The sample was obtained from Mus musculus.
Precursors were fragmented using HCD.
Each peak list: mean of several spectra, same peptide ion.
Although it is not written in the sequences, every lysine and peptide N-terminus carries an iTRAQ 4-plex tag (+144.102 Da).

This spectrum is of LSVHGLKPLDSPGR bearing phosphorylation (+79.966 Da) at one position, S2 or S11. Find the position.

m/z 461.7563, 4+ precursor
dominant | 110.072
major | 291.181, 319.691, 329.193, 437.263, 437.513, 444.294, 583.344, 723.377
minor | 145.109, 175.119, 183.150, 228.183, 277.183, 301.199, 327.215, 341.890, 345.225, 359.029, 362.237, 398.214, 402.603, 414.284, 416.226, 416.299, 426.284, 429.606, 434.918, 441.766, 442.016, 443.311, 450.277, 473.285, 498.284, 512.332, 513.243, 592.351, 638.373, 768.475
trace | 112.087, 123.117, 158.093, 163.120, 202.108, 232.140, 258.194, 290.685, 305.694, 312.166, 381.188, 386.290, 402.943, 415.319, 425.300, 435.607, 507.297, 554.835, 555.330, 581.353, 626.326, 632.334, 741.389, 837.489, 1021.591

The signal assigned to b4^2 at 291.181, b5^2 at 319.691 and b3 at 444.294 is compatible with S11 and not with S2. The modification resides on S11; written in full, LSVHGLKPLDS[Phospho]PGR.

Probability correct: 99%
Ions assigned: 110.07 is Imm-H; 112.09 is Imm-R-17; 145.11 is tag ion; 158.09 is y1-17; 175.12 is y1; 232.14 is y2; 258.19 is b1; 291.18 is b4^2; 312.17 is y3-17; 319.69 is b5^2; 327.22 is b2-18; 329.19 is y3; 341.89 is b7^3; 345.23 is b2; 381.19 is internal SVHG; 386.29 is internal LK; 398.21 is y4-98; 416.30 is a3; 426.28 is b3-18; 437.26 is precursor-98^4; 437.51 is precursor-98^4 13C; 443.31 is internal GLK; 444.29 is b3; 450.28 is b10^3; 512.33 is b7^2; 513.24 is y5-98; 554.84 is y9-98^2; 555.33 is y9-98^2 13C; 581.35 is b4; 583.34 is y10-98^2; 626.33 is y6-98; 632.33 is y10^2; 638.37 is b5; 723.38 is y7-98; 741.39 is y12-18^2